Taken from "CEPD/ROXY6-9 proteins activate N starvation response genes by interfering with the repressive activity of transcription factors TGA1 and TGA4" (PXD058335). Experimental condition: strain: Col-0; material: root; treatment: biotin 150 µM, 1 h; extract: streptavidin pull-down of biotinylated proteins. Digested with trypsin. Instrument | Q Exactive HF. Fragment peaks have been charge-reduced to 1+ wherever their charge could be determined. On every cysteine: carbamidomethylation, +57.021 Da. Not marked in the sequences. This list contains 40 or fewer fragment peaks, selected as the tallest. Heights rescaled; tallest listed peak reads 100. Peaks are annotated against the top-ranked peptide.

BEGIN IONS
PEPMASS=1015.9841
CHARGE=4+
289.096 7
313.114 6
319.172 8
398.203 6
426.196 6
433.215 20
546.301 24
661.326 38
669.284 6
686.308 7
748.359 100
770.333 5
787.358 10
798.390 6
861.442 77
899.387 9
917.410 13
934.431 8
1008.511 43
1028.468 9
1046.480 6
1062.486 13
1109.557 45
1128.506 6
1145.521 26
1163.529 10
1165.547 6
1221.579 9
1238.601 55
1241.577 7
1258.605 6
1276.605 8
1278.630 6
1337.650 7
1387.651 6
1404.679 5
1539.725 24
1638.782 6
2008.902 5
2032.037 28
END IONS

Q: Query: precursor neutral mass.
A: Taking the proton mass 1.00728 off the m/z and then multiplying by 4 gives 4059.907 Da.

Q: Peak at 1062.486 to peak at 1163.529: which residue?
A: Peak-to-peak difference 101.043; matches threonine (T), residue mass 101.048.

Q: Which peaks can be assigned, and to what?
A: internal CQ 289.096; b3-H2O 313.114; y3 319.172; b4-H2O 426.196; y4 433.215; y5 546.301; y6 661.326; b6-NH3 669.284; b6 686.308; y7 748.359; b7-NH3 770.333; b7 787.358; y8 861.442; b8 934.431; y9 1008.511; b9 1062.486; y10 1109.557; b10-H2O 1145.521; b10 1163.529; y11-NH3 1221.579; y11 1238.601; b11-H2O 1258.605; b11 1276.605; b12-NH3 1387.651; b12 1404.679; y14 1539.725; y15 1638.782

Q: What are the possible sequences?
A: ENSLNQTFQTLQSECQVSLNTVDSVETFISDINSGR (99%)

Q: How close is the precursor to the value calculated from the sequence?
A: Using the theoretical m/z of 1015.9815, one obtains an error of +2.6 ppm.

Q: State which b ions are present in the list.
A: b6, b7, b8, b9, b10, b11 and b12.

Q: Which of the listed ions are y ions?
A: y3, y4, y5, y6, y7, y8, y9, y10, y11, y14 and y15.